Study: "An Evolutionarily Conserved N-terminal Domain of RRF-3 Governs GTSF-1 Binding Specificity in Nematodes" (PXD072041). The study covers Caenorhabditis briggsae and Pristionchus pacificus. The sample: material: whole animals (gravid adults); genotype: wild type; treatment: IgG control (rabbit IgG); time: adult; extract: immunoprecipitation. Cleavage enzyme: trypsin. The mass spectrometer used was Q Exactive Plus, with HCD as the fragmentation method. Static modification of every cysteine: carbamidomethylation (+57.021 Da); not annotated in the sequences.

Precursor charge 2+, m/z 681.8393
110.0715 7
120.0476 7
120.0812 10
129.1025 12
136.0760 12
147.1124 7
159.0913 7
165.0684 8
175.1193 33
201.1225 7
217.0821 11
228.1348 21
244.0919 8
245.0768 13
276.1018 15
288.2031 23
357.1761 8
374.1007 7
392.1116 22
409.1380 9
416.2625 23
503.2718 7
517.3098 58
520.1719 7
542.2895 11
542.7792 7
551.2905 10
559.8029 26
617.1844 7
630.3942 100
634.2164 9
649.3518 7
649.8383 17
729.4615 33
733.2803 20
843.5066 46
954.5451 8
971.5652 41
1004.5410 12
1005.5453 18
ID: DEM[+15.9949]QNVLTQLR [near certain]
Theoretical neutral mass: 1361.6609 Da
Precursor mass error: +2.3 ppm
Protein match: 60S ribosomal protein L36 (rpl36, A1BQ79)
Location: 91-101
Taxon: Pristionchus pacificus
Neutral mass: 1361.664 Da
Residues the ladder does not order: D1-E2
Fragment annotation: y1 at 175.1193, a2 at 217.0821, b2 at 245.0768, int(M[+15.9949]Q) at 276.1018, y2 at 288.2031, b3-H2O at 374.1007, b3 at 392.1116, y3 at 416.2625, y4 at 517.3098, b4 at 520.1719, y9-NH3++ at 551.2905, y9++ at 559.8029, b5-NH3 at 617.1844, y5 at 630.3942, b5 at 634.2164, prec-CH4SO++ at 649.8383, y6 at 729.4615, b6 at 733.2803, y7 at 843.5066, y8-NH3 at 954.5451, y8 at 971.5652